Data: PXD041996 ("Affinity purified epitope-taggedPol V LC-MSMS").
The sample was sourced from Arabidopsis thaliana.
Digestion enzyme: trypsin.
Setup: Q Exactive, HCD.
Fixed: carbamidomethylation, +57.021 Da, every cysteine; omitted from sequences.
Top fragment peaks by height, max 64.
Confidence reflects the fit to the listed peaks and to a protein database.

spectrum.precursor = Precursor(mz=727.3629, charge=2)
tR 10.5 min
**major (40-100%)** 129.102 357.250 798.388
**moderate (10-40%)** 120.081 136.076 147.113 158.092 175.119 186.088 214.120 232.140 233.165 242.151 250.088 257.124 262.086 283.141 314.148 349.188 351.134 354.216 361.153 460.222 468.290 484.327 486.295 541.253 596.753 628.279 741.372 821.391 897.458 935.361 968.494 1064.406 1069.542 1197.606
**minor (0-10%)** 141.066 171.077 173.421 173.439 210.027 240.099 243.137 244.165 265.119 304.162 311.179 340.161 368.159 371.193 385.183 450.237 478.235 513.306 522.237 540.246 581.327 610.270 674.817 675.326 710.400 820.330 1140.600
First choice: NAAGATAVGLSGHDGR (secure, 99%)
Modifications: none
Calculated monoisotopic mass: 1452.7070 Da
Error: +3.0 ppm
Share of listed intensity explained: 38%
Backbone bonds with an ion: 12 of 15
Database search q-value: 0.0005
Observed mass: 1452.711 Da
Peptide ends: one end was not made by the enzyme
What each peak is: 158.09 = a2, 175.12 = y1, 186.09 = b2, 232.14 = y2, 240.10 = b3-NH3, 257.12 = b3, 314.15 = b4, 368.16 = b5-NH3, 385.18 = b5, 540.25 = b7-NH3, 541.25 = y5, 610.27 = y6-H2O, 628.28 = y6, 741.37 = y7, 798.39 = y8, 897.46 = y9, 968.49 = y10, 1069.54 = y11, 1197.61 = y13